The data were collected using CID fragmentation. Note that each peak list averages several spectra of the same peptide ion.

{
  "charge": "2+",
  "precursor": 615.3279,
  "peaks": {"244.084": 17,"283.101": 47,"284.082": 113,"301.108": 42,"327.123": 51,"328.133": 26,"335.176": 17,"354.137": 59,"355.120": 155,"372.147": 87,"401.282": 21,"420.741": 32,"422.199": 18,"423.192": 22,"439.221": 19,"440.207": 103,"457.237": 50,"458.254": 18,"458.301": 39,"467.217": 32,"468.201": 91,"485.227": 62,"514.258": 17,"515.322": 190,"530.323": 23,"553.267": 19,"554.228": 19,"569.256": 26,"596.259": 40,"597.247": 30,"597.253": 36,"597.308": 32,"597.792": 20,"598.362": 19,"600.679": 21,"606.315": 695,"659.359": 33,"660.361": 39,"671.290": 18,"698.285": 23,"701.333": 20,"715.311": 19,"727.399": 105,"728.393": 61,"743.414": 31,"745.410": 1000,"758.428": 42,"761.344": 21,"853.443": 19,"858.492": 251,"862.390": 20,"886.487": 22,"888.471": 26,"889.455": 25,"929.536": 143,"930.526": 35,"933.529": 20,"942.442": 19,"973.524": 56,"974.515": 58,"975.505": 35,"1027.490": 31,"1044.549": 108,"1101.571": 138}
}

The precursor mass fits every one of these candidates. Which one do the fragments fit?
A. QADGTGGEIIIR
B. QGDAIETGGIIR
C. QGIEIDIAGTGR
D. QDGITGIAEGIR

Answer: B (QGDAIETGGIIR).

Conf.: 0.99
Explained peaks: 244.08 (int(GDA)), 283.10 (b_3-H2O), 284.08 (b_3-NH3), 301.11 (b_3), 354.14 (b_4-H2O), 355.12 (b_4-NH3), 372.15 (b_4), 401.28 (y_3), 420.74 (y_8-H2O^2+), 457.24 (a_5), 458.30 (y_4), 467.22 (b_5-H2O), 468.20 (b_5-NH3), 485.23 (b_5), 514.26 (y_10-NH3^2+), 515.32 (y_5), 596.26 (b_6-H2O), 597.25 (b_6-NH3), 598.36 (y_6-H2O), 606.32 (precursor-H2O^2+), 698.29 (b_7-NH3), 715.31 (b_7), 727.40 (y_7-H2O), 728.39 (y_7-NH3), 745.41 (y_7), 858.49 (y_8), 929.54 (y_9), 930.53 (y_9 iso1), 942.44 (b_10), 1044.55 (y_10), 1101.57 (y_11)